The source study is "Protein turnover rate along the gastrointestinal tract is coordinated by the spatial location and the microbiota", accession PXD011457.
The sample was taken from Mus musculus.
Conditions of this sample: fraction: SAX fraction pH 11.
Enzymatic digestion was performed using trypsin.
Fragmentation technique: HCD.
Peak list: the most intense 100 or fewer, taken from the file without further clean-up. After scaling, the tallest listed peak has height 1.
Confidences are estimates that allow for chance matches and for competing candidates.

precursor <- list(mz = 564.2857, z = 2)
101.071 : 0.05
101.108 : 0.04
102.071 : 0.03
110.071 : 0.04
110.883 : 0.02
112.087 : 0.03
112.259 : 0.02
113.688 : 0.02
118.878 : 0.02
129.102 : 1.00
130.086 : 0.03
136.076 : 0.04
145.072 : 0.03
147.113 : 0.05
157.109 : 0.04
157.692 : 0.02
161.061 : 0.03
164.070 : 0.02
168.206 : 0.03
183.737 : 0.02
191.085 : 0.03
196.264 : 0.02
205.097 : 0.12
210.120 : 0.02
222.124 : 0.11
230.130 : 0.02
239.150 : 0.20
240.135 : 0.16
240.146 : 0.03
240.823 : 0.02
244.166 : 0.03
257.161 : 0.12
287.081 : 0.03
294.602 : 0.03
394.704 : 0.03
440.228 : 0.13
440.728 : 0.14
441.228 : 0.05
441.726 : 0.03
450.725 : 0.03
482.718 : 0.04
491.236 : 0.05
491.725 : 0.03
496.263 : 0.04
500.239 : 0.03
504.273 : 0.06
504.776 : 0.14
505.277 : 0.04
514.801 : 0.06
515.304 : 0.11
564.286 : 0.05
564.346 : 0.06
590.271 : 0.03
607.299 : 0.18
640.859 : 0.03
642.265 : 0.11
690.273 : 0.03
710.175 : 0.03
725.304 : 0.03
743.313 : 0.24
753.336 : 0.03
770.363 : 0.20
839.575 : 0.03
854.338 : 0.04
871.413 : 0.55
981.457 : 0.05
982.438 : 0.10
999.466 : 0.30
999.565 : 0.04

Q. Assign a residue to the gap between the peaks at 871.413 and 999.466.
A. It works out to 128.053, which fits glutamine (Q) (residue mass 128.059).

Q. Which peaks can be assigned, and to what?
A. 129.102 [y1-H2O]; 871.413 [y7]; 999.466 [y8]; 239.150 [b2-H2O]; 770.363 [y6]; 607.299 [y5]; 240.135 [b2-NH3]; 257.161 [b2]; 982.438 [y8-NH3]; 147.113 [y1]; 101.071 [imm Q]; 491.236 [b8++]; 564.286 [parent++]; 981.457 [b8]; 136.076 [imm Y]; 101.108 [a1]; 482.718 [b8-NH3++]; 491.725 [y8-NH3++]; 590.271 [y5-NH3]; 130.086 [y1-NH3]; 500.239 [y8++]; 112.087 [imm R-NH3]; 753.336 [y6-NH3]

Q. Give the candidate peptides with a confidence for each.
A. KQTYGSC(cam)RK [0.99]

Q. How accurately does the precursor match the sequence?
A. Expected m/z 564.2849; deviation +1.3 ppm.

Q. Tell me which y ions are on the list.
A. y1, y5, y6, y7 and y8.